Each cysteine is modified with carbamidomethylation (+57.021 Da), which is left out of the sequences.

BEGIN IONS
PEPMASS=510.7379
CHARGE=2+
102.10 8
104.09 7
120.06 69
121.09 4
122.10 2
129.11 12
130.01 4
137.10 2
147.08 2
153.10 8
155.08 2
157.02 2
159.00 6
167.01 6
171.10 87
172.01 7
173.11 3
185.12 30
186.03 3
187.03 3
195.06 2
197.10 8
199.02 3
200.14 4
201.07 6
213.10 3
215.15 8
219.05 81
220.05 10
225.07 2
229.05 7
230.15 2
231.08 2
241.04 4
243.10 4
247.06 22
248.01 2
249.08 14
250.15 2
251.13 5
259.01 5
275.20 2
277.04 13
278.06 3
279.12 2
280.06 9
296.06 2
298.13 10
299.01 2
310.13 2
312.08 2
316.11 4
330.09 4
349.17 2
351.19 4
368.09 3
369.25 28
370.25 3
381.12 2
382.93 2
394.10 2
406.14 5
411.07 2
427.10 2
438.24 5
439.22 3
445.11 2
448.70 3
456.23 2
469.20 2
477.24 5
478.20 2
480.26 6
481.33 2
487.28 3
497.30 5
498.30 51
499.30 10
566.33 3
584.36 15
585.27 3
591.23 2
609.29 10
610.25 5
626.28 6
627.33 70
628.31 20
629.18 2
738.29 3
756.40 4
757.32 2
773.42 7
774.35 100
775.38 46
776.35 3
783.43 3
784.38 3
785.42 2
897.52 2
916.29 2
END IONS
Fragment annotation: immonium M (104.09), immonium F (120.06), y1 (185.12), a2 (219.05), b2-H2O (229.05), b2 (247.06), y2 (298.13), y3-H2O (351.19), y3 (369.25), y3 iso1 (370.25), b3 (394.10), y4-H2O (480.26), y4 (498.30), y4 iso1 (499.30), y5-H2O (609.29), y5 (627.33), y5 iso1 (628.31), y6-H2O (756.40), y6 (774.35), y6 iso1 (775.38)
Peptide: DMFEEALR[Label:13C(6)15N(4)]
Probability: 0.99
Other candidates: none
Mods: a heavy SILAC label on R8 | Chemical formula: C37[13C]6H67N7[15N]4O15S | Explained intensity: 59% | Bond coverage: 6 of 7 | Organism: Homo sapiens | Stretches of unproven order: D1-M2

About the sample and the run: The sample material stems from Homo sapiens. Instrument for these spectra: Orbitrap Fusion. The fragment scans are low resolution (about ±0.5 m/z).